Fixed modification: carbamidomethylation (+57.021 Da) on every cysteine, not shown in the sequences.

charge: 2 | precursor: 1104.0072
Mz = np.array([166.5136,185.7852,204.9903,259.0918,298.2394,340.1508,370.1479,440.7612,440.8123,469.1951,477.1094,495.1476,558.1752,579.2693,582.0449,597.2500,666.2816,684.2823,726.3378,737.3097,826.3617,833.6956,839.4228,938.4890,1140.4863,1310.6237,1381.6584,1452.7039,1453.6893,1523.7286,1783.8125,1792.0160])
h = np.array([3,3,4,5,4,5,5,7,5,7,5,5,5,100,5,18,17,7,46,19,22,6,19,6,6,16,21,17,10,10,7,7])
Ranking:
* [-17.0265]-QVEEQSAAANEEVLFPFCR - near certain
PTMs: cyclisation to pyroglutamate on the N-terminus | Calculated mass: 2206.0001 Da | Error: -0.1 ppm | Bond coverage: 12 of 18 | Precursor neutral mass: 2206.000 Da | Order not fixed by the main ion series: Q1-E3, N10-E11, P16-R19
Fragment matches:
mz,ion
259.0918,int. EE
340.1508,b3
469.1951,b4
579.2693,y4
597.2500,b5
666.2816,b6-18
684.2823,b6
726.3378,y5
737.3097,b7-18
826.3617,b8
839.4228,y6
938.4890,y7
1140.4863,b11
1310.6237,y10
1381.6584,y11
1452.7039,y12
1523.7286,y13

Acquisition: Organism of origin: Homo sapiens. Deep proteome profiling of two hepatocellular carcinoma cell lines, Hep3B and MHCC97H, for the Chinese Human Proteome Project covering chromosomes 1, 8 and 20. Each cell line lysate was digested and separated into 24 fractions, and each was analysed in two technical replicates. Recorded for this sample: run type: fraction series; strain: MHCC97H; material: cells; health: hepatocellular carcinoma; method: Q Exactive, data-dependent LC-MS/MS; fraction: fraction 3. Frag. method: HCD.